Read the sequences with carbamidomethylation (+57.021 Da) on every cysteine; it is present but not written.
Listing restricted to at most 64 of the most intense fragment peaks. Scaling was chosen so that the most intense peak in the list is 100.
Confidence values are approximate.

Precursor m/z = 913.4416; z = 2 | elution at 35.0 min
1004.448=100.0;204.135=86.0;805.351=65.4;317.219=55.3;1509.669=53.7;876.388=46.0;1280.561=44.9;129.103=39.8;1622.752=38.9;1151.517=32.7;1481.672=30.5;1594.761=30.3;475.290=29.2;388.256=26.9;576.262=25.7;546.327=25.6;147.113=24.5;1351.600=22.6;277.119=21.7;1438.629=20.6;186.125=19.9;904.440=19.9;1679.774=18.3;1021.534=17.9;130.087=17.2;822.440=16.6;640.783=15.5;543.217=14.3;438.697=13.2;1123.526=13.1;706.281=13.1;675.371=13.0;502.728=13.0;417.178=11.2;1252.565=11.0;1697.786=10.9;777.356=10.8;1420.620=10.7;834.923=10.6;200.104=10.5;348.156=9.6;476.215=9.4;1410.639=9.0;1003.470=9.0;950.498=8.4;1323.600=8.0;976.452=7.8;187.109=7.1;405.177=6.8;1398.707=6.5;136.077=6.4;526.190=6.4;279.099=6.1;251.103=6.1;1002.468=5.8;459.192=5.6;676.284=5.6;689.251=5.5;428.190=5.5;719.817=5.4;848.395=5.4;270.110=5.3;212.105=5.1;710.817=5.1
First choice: [Formyl]-EGGRDYVAQFEASALGK 80%
Observed mass: 1824.869 Da
Identified fragments: y1-H2O = 129.103, y1-NH3 = 130.087, Y immonium = 136.077, y1 = 147.113, y2-H2O = 186.125, y2-NH3 = 187.109, internal-AQ = 200.104, y2 = 204.135, internal-DY-CO = 251.103, internal-FE = 277.119, internal-DY = 279.099, y3 = 317.219, internal-FEA = 348.156, y4 = 388.256, internal-QFE = 405.177, b4 = 428.190, b8(2+) = 438.697, y5 = 475.290, internal-AQFE = 476.215, b9(2+) = 502.728, b5-NH3 = 526.190, b5 = 543.217, y6 = 546.327, b10(2+) = 576.262, b11(2+) = 640.783, y7 = 675.371, b6-NH3 = 689.251, b6 = 706.281, b13-H2O(2+) = 710.817, b13(2+) = 719.817, a7 = 777.356, b7 = 805.351, y8 = 822.440, y16(2+) = 834.923, a8 = 848.395, b8 = 876.388, parent-H2O(2+) = 904.440, y9 = 950.498, a9 = 976.452, b9 = 1004.448, y10 = 1021.534, a10 = 1123.526, b10 = 1151.517, a11 = 1252.565, b11 = 1280.561, a12 = 1323.600, b12 = 1351.600, y13 = 1398.707, a13 = 1410.639, b13-H2O = 1420.620, b13 = 1438.629, a14 = 1481.672, b14 = 1509.669, a15 = 1594.761, b15 = 1622.752, b16 = 1679.774

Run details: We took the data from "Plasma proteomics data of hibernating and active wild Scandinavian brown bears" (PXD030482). Sample organism: Ursus arctos arctos. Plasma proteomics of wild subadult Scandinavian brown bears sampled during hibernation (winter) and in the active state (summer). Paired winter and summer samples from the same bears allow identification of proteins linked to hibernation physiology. The sample: material: blood plasma (EDTA); extract: 50K MWCO filter permeate. Peptides were generated by digestion with trypsin. The spectra come from Q Exactive HF, and fragmentation was by HCD.